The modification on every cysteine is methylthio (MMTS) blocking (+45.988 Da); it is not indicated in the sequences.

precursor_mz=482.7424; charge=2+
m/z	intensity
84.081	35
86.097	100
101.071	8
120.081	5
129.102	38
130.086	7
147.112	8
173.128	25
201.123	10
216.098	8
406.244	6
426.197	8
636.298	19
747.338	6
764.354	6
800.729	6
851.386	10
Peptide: LSQDDKMK
Probability: 0.99
Formula: C39H69N11O15S | Monoisotopic mass: 963.4695 Da | Precursor mass error: +0.7 ppm | Share of listed intensity explained: 96% | Organism: Saccharomyces cerevisiae | Residues the ladder does not order: K6-M7
Identified fragments:
y1	147.112
y3	406.244
y5	636.298
y6	764.354
y7	851.386
y7^2	426.197
b2	201.123
y1-H2O	129.102
y1-NH3	130.086
y6-NH3	747.338
a2	173.128
internal-SQ	216.098
imm(K-NH3)	84.081
imm(L/I)	86.097
imm(Q)	101.071

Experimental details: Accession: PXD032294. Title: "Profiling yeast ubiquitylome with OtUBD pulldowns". The sample was taken from Saccharomyces cerevisiae. Sample conditions: material: whole cell lysate, affinity pulldown eluate; medium: YPD; time: mid-exponential phase. The protease used was trypsin. MS/MS acquired on Q Exactive.